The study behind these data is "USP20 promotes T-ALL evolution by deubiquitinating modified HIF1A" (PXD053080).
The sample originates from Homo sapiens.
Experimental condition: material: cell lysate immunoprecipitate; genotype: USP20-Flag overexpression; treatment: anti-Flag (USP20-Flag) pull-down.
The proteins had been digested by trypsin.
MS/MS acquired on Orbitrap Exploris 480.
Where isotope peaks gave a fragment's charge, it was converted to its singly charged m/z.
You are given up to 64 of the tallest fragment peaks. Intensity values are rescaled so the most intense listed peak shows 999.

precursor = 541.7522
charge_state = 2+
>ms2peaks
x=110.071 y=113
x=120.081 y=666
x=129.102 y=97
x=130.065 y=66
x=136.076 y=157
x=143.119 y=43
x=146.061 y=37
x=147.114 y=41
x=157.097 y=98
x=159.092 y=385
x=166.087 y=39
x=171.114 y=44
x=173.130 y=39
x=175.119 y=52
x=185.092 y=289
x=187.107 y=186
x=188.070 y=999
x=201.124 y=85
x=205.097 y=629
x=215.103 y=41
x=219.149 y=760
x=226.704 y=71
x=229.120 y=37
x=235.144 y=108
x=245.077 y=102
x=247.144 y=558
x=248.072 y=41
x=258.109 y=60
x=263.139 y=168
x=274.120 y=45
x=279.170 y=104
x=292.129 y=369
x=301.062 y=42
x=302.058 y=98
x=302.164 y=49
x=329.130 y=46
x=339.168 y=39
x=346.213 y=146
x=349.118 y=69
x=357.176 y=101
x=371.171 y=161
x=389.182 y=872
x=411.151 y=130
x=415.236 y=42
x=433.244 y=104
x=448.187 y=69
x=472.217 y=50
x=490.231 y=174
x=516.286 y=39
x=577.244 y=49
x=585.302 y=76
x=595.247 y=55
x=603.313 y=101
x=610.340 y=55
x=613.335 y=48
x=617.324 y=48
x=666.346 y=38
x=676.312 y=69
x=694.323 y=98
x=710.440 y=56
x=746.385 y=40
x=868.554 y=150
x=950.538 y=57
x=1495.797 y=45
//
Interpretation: FVVSC(+57.02)TPSW
P(correct): 99%
Lower-ranked matches: none close
Modifications: carbamidomethylation on C5 | Theoretical neutral mass: 1081.4903 Da | Share of listed intensity explained: 60% | Backbone bonds with an ion: 7 of 8 | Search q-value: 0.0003 | From protein: Ubiquitin carboxyl-terminal hydrolase 20 (USP20, Q9Y2K6) | Location: 523-531 | Organism: Homo sapiens | Cleavage: one end was not made by the enzyme | Stretches of unproven order: F1-V2
Peak annotations: 389.182 (y(3)) | 219.149 (a(2)) | 120.081 (imm. F) | 205.097 (y(1)) | 247.144 (b(2)) | 159.092 (imm. W) | 292.129 (y(2)) | 185.092 (int(PS)) | 187.107 (int(VS)) | 490.231 (y(4)) | 371.171 (y(3)-H2O) | 346.213 (b(3)) | 433.244 (b(4)) | 157.097 (int(PS-CO)) | 694.323 (b(6)) | 448.187 (int(VSC(+57.02)T)) | 676.312 (b(6)-H2O) | 349.118 (int(SC(+57.02)T)) | 472.217 (y(4)-H2O) | 274.120 (y(2)-H2O) | 415.236 (b(4)-H2O) | 248.072 (int(SC(+57.02)))